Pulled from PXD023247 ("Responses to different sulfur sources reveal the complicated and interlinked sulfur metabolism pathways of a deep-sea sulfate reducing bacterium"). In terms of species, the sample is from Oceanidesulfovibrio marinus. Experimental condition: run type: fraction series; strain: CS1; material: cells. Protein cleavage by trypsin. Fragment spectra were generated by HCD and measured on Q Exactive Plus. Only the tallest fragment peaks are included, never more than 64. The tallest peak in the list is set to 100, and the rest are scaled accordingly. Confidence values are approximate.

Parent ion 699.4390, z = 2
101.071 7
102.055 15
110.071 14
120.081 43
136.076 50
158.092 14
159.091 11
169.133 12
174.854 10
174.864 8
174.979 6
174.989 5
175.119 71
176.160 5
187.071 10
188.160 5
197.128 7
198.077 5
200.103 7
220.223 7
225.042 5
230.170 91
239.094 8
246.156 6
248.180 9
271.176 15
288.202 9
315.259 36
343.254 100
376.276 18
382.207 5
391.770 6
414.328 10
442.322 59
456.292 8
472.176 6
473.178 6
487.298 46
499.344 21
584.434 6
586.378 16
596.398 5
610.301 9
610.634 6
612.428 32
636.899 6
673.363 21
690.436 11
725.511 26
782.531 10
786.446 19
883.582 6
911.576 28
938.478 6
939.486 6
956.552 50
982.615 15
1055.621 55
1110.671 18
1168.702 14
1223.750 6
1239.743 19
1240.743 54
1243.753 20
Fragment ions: 101.071 (Q immonium), 102.055 (E immonium), 158.092 (y1-NH3+), 175.119 (y1+), 187.071 (int(GE)), 200.103 (int(AQ)), 230.170 (whole tag), 271.176 (y2-NH3+), 288.202 (y2+), 315.259 (a1+), 343.254 (b1+), 414.328 (a2+), 442.322 (b2+), 487.298 (y4+), 499.344 (b3+), 584.434 (a4+), 612.428 (b4+), 673.363 (y6+), 690.436 (p-H2O++), 725.511 (b5+), 782.531 (b6+), 786.446 (y7+), 883.582 (a7+), 911.576 (b7+), 956.552 (y9+), 982.615 (b8+), 1055.621 (y10+), 1110.671 (b9+), 1223.750 (b10+)
Match: (tmt)-LVGLLGEAQLR (0.99)
Formula: C60[13C]4H113N16[15N]O17; Explained intensity: 66%; Bond coverage: 10 of 10; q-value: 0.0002; Measured neutral mass: 1396.863 Da; Stretches of unproven order: none